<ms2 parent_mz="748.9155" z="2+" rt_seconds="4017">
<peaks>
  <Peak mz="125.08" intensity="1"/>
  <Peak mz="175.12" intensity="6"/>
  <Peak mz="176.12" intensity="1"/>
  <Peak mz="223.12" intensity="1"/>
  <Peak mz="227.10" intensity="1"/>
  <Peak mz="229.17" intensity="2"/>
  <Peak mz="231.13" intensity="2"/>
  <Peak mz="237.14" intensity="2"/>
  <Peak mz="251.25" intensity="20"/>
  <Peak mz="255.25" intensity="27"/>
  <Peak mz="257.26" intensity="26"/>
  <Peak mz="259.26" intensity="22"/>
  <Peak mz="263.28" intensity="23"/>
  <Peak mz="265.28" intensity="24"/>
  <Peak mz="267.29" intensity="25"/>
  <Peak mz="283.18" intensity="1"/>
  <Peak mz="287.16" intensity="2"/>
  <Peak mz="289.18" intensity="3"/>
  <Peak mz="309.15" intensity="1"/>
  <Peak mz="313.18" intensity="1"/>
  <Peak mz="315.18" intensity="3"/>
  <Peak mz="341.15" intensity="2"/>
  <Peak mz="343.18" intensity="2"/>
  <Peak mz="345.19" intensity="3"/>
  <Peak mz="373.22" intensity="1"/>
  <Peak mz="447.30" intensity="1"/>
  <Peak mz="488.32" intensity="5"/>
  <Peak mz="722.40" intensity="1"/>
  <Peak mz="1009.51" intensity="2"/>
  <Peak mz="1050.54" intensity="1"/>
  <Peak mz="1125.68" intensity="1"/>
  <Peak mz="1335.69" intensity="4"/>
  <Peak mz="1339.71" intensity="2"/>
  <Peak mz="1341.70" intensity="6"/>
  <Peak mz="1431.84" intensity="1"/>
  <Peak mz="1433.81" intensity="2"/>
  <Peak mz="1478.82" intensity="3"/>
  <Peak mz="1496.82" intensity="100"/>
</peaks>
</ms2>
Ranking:
1) [+304.2071]-AASSTATDVITR (0.90)
Elemental formula: C56[13C]7H110N16[15N]2O23 | Monoisotopic mass: 1495.8167 Da | Share of listed intensity explained: 35% | Bonds covered: 4 of 11
Interpreted peaks: 175.12 [y1], 488.32 [y4], 722.40 [b5], 1009.51 [b8], 1050.54 [y10], 1496.82 [precursor]

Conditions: Biological source: Cricetulus griseus. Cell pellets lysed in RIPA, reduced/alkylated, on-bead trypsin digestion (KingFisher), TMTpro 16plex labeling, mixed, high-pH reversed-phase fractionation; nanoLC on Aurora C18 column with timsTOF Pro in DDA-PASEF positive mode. Experimental condition: run type: fraction series; strain: CHO-K1 GS; material: cells; extract: tryptic peptides, high pH reversed-phase fraction; fraction: fraction 2. Digestion protease: trypsin. Acquired on timsTOF Pro.